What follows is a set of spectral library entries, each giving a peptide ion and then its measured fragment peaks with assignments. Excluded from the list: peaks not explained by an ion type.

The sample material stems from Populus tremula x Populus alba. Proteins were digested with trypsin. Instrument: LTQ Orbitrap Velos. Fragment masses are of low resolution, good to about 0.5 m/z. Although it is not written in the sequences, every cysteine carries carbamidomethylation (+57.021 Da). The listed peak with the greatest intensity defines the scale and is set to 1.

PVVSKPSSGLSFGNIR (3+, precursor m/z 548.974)
* mass 725.19; rel 1.000; assignment y14(2+)
* mass 459.34; rel 0.230; assignment y4
* mass 693.45; rel 0.212; assignment y6
* mass 606.39; rel 0.170; assignment y5
* mass 675.56; rel 0.157; assignment y13(2+)
* mass 774.73; rel 0.144; assignment y15(2+)
* mass 694.42; rel 0.116; assignment y6 iso1
* mass 197.12; rel 0.101; assignment b2
* mass 520.43; rel 0.092; assignment b11(2+)
* mass 460.25; rel 0.067; assignment y4 iso1
* mass 169.14; rel 0.059; assignment a2
* mass 1134.73; rel 0.056; assignment y11
* mass 1135.81; rel 0.049; assignment y11 iso1
* mass 952.60; rel 0.047; assignment b10
* mass 607.44; rel 0.042; assignment y5 iso1
* mass 383.31; rel 0.029; assignment b4
* mass 402.27; rel 0.029; assignment y3
* mass 296.24; rel 0.027; assignment b3
* mass 806.52; rel 0.021; assignment y7
* mass 175.19; rel 0.019; assignment y1
* mass 953.71; rel 0.014; assignment b10 iso1
Confidence in the match: 99%

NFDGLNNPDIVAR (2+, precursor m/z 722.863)
* mass 670.43; rel 1.000; assignment y6
* mass 898.62; rel 0.738; assignment y8
* mass 784.46; rel 0.535; assignment y7
* mass 1183.72; rel 0.470; assignment y11
* mass 775.39; rel 0.359; assignment b7
* mass 671.41; rel 0.328; assignment y6 iso1
* mass 899.58; rel 0.308; assignment y8 iso1
* mass 1068.67; rel 0.249; assignment y10
* mass 758.37; rel 0.240; assignment b7-17
* mass 547.33; rel 0.239; assignment b5
* mass 345.30; rel 0.214; assignment y3
* mass 1184.69; rel 0.193; assignment y11 iso1
* mass 1199.62; rel 0.164; assignment b11
* mass 1100.57; rel 0.157; assignment b10
* mass 592.43; rel 0.155; assignment y11(2+)
* mass 644.26; rel 0.137; assignment b6-17
* mass 262.10; rel 0.136; assignment b2
* mass 1069.77; rel 0.120; assignment y10 iso1
* mass 573.48; rel 0.115; assignment y5
* mass 776.35; rel 0.108; assignment b7 iso1
* mass 246.15; rel 0.096; assignment y2
* mass 1083.55; rel 0.094; assignment b10-17
* mass 458.34; rel 0.086; assignment y4
* mass 530.28; rel 0.074; assignment b5-17
* mass 359.16; rel 0.070; assignment b3-18
* mass 234.10; rel 0.068; assignment a2
* mass 519.35; rel 0.066; assignment a5
* mass 1200.69; rel 0.064; assignment b11 iso1
* mass 881.54; rel 0.062; assignment y8-17
* mass 1182.65; rel 0.062; assignment b11-17
* mass 1270.76; rel 0.055; assignment b12
Confidence in the match: 99%

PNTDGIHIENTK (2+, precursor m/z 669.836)
* mass 660.93; rel 1.000; assignment parent-18(2+)
* mass 911.51; rel 0.213; assignment y8
* mass 741.46; rel 0.194; assignment y6
* mass 604.44; rel 0.144; assignment y5
* mass 555.35; rel 0.120; assignment y10-18(2+)
* mass 428.20; rel 0.119; assignment b4
* mass 491.31; rel 0.112; assignment y4
* mass 598.54; rel 0.103; assignment b6
* mass 1127.61; rel 0.098; assignment y10
* mass 848.49; rel 0.091; assignment b8
* mass 1026.56; rel 0.085; assignment y9
* mass 742.48; rel 0.074; assignment y6 iso1
* mass 912.59; rel 0.073; assignment y8 iso1
* mass 735.42; rel 0.049; assignment b7
* mass 313.18; rel 0.047; assignment b3
* mass 1128.66; rel 0.040; assignment y10 iso1
* mass 977.59; rel 0.040; assignment b9
* mass 849.55; rel 0.036; assignment b8 iso1
* mass 854.52; rel 0.027; assignment y7
* mass 485.31; rel 0.027; assignment b5
* mass 362.28; rel 0.026; assignment y3
* mass 1027.56; rel 0.025; assignment y9 iso1
* mass 1192.67; rel 0.023; assignment b11
* mass 410.20; rel 0.022; assignment b4-18
* mass 429.20; rel 0.021; assignment b4 iso1
* mass 1008.62; rel 0.015; assignment y9-18
Confidence in the match: 99%